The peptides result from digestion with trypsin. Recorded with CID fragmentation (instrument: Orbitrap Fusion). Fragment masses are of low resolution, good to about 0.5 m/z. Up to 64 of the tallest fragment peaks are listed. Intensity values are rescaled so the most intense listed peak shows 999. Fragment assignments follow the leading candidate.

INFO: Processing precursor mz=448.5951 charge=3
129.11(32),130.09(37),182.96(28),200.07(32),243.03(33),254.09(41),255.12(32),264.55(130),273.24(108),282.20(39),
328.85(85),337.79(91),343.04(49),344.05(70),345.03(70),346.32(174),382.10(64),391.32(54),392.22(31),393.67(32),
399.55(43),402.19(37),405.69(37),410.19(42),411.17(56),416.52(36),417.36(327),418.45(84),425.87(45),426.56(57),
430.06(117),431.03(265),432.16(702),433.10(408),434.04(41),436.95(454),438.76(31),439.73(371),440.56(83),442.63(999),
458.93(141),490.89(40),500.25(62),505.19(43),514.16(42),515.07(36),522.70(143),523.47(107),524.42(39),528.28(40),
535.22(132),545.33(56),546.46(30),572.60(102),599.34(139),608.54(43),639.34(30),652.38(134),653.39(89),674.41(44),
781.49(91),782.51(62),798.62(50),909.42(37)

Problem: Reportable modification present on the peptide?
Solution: No reportable modification.

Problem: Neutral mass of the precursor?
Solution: Applying (m/z − 1.00728) × 3 yields 1342.763 Da.

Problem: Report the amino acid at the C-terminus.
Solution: K, lysine.

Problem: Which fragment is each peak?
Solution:
- y1-NH3, 130.09
- y5++, 273.24
- b3-H2O, 282.20
- y6-H2O++, 328.85
- y6++, 337.79
- y3, 346.32
- y7++, 402.19
- b4-H2O, 410.19
- y4, 417.36
- y4 13C, 418.45
- p-H2O+++, 442.63
- y8++, 458.93
- y9++, 522.70
- y5-NH3, 528.28
- b10++, 535.22
- y5, 545.33
- y10++, 572.60
- b6-H2O, 652.38
- y6, 674.41
- b7-H2O, 781.49

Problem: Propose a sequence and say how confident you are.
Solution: EAVKLEEQAAKK (prob. 99%)